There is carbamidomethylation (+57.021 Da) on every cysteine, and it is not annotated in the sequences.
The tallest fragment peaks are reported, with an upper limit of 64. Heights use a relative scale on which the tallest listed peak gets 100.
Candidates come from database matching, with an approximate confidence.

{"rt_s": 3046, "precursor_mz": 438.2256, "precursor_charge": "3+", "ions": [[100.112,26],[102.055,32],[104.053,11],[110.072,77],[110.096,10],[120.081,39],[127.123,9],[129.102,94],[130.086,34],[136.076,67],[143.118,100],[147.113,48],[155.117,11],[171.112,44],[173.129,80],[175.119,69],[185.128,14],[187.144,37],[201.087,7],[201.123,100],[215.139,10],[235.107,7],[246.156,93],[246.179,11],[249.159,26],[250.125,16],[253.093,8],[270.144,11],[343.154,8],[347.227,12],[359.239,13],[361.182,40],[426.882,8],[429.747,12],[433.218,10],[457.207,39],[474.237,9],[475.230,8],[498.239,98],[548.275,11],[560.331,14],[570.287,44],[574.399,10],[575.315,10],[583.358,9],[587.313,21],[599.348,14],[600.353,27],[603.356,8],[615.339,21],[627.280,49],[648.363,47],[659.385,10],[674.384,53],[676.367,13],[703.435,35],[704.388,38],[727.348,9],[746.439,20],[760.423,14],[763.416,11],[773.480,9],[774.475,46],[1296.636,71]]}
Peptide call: (+26)-KDFGLVEHDAR
Est. probability: 50%
Neutral mass: 1311.655 Da
Ion assignments:
mz,ion
102.055,imm E
110.072,imm H
120.081,imm F
127.123,a1
155.117,b1
175.119,y1
246.156,y2
270.144,b2
361.182,y3
457.207,b4-NH3
474.237,b4
498.239,y4
570.287,b5-NH3
587.313,b5
627.280,y5

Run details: The sample comes from Drosophila melanogaster. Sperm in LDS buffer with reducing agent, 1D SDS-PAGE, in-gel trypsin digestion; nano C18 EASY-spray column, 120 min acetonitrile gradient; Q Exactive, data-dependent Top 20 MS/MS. The sample: strain: w1118; material: sperm from seminal vesicles; time: 7 days old; medium: cornmeal medium. Protein digestion was performed with trypsin. Source instrument: Q Exactive.